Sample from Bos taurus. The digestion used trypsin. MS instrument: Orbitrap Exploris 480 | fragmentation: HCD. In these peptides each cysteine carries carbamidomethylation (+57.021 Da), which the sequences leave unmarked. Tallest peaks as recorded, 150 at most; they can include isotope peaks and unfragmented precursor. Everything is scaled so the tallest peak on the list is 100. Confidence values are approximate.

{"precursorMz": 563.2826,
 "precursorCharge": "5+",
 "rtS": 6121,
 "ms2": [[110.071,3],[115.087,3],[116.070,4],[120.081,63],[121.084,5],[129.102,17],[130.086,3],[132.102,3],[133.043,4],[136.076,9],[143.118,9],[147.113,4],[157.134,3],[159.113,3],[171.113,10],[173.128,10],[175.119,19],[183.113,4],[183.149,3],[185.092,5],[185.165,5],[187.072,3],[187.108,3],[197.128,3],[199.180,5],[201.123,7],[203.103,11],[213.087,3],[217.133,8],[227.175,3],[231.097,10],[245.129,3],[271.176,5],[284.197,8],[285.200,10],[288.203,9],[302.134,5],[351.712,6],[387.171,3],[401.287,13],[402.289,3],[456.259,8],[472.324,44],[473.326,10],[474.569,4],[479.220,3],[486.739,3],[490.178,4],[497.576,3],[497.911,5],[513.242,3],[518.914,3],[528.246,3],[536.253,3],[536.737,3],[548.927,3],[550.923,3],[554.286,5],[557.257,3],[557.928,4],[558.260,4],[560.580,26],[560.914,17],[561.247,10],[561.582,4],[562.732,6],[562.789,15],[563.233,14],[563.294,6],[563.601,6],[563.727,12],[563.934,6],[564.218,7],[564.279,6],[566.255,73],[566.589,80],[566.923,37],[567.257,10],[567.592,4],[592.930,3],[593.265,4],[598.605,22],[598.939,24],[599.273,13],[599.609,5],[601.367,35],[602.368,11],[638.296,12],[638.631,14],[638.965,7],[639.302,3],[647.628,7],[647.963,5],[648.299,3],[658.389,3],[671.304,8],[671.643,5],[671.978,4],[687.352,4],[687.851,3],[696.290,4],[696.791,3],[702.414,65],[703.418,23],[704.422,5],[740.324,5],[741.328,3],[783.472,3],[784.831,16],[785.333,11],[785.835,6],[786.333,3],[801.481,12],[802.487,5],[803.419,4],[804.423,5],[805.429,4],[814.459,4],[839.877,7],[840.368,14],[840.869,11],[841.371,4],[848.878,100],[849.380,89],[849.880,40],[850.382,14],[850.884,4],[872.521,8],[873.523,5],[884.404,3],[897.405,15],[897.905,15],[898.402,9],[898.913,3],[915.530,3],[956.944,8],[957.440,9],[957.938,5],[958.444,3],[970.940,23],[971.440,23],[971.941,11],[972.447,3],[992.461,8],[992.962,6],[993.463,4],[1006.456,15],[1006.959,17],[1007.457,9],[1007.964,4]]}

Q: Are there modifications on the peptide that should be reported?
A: Nope.

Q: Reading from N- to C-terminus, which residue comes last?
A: Residue: arginine (R).

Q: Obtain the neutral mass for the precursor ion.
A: Applying (m/z − 1.00728) × 5 yields 2811.377 Da.

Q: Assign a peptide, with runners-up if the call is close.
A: KGYFEDRRPSANCDPFAVTEALIR [high]

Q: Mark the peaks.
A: y1 at 175.119, y2 at 288.203, y3 at 401.287, y4 at 472.324, y5 at 601.367, y6 at 702.414, y6(2+) at 351.712, y7 at 801.481, y8 at 872.521, b6 at 740.324, b12(3+) at 474.569, b14(2+) at 848.878, b14(3+) at 566.255, b15(2+) at 897.405, b15(3+) at 598.605, b16(2+) at 970.940, b16(3+) at 647.628, b17(2+) at 1006.456, b17(3+) at 671.304, y2-17 at 271.176, y7-18 at 783.472, y12-18(2+) at 687.352, b14-18(2+) at 839.877, b14-17(2+) at 840.368, int. AV-28 at 143.118, int. AV at 171.113, int. VT-28 at 173.128, int. VT-18 at 183.113, int. PS at 185.092, int. LI-28 at 199.180, int. VT at 201.123, int. TE-28 at 203.103, int. DP at 213.087, int. PF-28 at 217.133, int. LI at 227.175, int. TE at 231.097, int. PF at 245.129, int. TEA at 302.134, imm F at 120.081, imm C(cam) at 133.043, imm Y at 136.076, imm F M+1 at 121.084, y3 M+1 at 402.289, y4 M+1 at 473.326, b14(3+) M+1 at 566.589, b14(3+) M+2 at 566.923, b14(3+) M+3 at 567.257, b15(3+) M+1 at 598.939, b15(3+) M+2 at 599.273, b15(3+) M+3 at 599.609, y5 M+1 at 602.368, b16(3+) M+1 at 647.963, b16(3+) M+2 at 648.299, b17(3+) M+1 at 671.643, b17(3+) M+2 at 671.978, y12-18(2+) M+1 at 687.851, y6 M+1 at 703.418, y6 M+2 at 704.422, b6 M+1 at 741.328, y7 M+1 at 802.487, b14-17(2+) M+1 at 840.869, b14-17(2+) M+2 at 841.371, b14(2+) M+1 at 849.380, b14(2+) M+2 at 849.880, b14(2+) M+3 at 850.382, y8 M+1 at 873.523, b15(2+) M+1 at 897.905, b15(2+) M+2 at 898.402, b16(2+) M+1 at 971.440, b16(2+) M+2 at 971.941, b16(2+) M+3 at 972.447, b17(2+) M+1 at 1006.959, b17(2+) M+2 at 1007.457, b17(2+) M+3 at 1007.964